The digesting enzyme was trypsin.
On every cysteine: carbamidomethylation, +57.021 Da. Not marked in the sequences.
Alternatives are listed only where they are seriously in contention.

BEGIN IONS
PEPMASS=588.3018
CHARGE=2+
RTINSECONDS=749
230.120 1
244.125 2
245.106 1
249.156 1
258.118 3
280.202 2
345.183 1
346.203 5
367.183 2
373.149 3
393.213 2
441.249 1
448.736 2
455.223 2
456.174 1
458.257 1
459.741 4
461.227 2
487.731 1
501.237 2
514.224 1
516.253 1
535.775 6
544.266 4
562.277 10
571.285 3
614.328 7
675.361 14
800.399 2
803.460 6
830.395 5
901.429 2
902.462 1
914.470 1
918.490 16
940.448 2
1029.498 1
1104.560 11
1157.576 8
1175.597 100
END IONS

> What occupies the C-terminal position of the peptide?
Lysine, symbol K.

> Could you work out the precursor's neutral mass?
It comes to 1174.589 Da, via (m/z − 1.00728) × 2.

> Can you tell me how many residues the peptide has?
Peptide length = 10 residues.

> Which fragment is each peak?
258.118 → b2
346.203 → y3
373.149 → b3
458.257 → internal DKLT
459.741 → y8^2+
461.227 → y4
501.237 → b4
544.266 → y5-18
562.277 → y5
614.328 → b5
675.361 → y6
803.460 → y7
830.395 → b7
901.429 → b8
918.490 → y8
1029.498 → b9
1104.560 → y9
1175.597 → parent

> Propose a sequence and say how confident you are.
AWDKLTDAQK (confidence 0.99)

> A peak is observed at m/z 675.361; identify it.
That's y6 at m/z 675.361, in other words the last 6 residues (LTDAQK), charge 1+.

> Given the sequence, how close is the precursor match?
The deviation from the calculated m/z of 588.3064 is -7.8 ppm.

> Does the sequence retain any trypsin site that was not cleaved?
1, located after K4.

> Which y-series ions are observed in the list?
y3, y4, y5, y6, y7, y8 and y9.